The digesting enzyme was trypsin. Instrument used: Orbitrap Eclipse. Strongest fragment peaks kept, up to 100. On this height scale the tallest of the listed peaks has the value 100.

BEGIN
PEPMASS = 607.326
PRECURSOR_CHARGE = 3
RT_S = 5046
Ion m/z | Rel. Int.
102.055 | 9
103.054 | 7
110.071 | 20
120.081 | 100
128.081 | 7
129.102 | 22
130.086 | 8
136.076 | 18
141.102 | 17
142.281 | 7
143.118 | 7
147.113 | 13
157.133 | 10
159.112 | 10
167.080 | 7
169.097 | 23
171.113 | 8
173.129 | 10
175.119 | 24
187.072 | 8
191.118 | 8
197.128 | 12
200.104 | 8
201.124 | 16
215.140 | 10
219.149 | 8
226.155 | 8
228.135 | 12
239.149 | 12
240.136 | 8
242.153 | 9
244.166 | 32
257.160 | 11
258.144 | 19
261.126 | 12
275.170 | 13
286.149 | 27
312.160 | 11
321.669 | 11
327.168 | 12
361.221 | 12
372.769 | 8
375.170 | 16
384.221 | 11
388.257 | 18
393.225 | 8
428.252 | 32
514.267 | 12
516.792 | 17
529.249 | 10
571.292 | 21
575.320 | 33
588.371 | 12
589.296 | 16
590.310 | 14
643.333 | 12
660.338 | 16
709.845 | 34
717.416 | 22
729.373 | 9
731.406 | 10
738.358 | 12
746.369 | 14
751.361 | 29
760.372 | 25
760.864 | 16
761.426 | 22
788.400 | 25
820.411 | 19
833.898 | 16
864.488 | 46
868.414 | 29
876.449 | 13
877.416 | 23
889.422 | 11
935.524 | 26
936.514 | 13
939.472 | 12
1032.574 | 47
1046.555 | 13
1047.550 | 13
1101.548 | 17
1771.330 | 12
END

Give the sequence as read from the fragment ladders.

Neutral mass 1818.956 Da (precursor m/z 607.326, 3+).

y series | from C-terminus | start H2O + H+ (19.018):
y1 147.113: +128.095 = K
y2 275.170: +128.057 = Q
y3 388.257: +113.087 = L/I
y5 588.371: +200.114 = a gap (could be L/I + S, or T + V, in either order)
y6 717.416: +129.045 = E
y7 864.488: +147.072 = F
y8 935.524: +71.036 = A
y9 1032.574: +97.050 = P
From the last y ion up to MH+: 787.39 = a stretch that the mass alone does not identify

The b ladder begins at 1.007 (a proton) and is read from the N-terminus:
b2 228.135: +227.128 = a gap (could be A + R, or L/I + N, or Q + V, in either order)
b3 375.170: +147.035 = M(+15.99)
b5 589.296: +214.126 = a gap (could be L/I + T, in either order)
b6 660.338: +71.042 = A
b7 788.400: +128.062 = Q

So far the sequence reads (227.128 Da)M(ox)(214.126 Da)AQPAFE(200.114 Da)LQK, with masses in place of the unread parts. L is written for L/I.

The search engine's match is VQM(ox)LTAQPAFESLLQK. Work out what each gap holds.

- VQ: calculated 227.127, observed 227.128
- LT: calculated 214.132, observed 214.126
- SL: calculated 200.116, observed 200.114
Whole peptide: calculated 1818.955 Da, measured 1818.956.

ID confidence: high
Assigned peaks:
- 102.055: imm. E
- 120.081: imm. F
- 129.102: y1-H2O
- 130.086: y1-NH3
- 147.113: y1
- 228.135: b2
- 257.160: y2-H2O
- 258.144: y2-NH3
- 275.170: y2
- 375.170: b3
- 388.257: y3
- 516.792: y9++
- 571.292: b5-H2O
- 588.371: y5
- 589.296: b5
- 660.338: b6
- 717.416: y6
- 788.400: b7
- 864.488: y7
- 868.414: b8-NH3
- 935.524: y8
- 939.472: b9-NH3
- 1032.574: y9